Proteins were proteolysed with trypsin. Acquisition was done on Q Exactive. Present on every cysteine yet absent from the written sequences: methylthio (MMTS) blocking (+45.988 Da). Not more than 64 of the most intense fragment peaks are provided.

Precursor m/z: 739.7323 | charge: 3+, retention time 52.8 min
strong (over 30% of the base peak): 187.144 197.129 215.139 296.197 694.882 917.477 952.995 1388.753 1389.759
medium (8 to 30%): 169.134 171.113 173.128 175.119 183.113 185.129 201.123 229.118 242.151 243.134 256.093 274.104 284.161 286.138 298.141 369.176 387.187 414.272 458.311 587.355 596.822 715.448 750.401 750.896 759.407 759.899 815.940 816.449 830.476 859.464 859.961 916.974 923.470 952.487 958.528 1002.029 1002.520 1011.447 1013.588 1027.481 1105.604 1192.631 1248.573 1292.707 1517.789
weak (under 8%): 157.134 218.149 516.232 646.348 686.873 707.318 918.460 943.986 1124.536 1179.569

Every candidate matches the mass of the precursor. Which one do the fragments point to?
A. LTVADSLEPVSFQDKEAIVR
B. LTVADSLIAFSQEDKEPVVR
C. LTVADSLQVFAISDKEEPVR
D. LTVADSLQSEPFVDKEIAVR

Candidate A.

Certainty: almost certain
Annotated peaks:
mz,ion
157.13,internal AI-CO
171.11,internal VA
173.13,internal TV-CO
175.12,y1
183.11,internal TV-H2O
185.13,internal AI
187.14,a2
197.13,b2-H2O
201.12,internal TV
215.14,b2
243.13,internal LE
256.09,internal ADS-H2O
274.10,internal ADS
284.16,internal PVS
286.14,internal VAD
296.20,b3-H2O
387.19,internal TVAD
458.31,y4
587.36,y5
596.82,y10++
646.35,y11++
694.88,y12++
715.45,y6
750.40,y13-H2O++
750.90,y13-NH3++
759.41,y13++
815.94,y14++
816.45,y14++ M+1
830.48,y7
859.46,y15++
859.96,y15++ M+1
916.97,y16++
917.48,y16++ M+1
943.99,y17-NH3++
952.49,y17++
953.00,y17++ M+1
958.53,y8
1002.03,y18++
1105.60,y9
1192.63,y10
1388.75,y12
1389.76,y12 M+1
1517.79,y13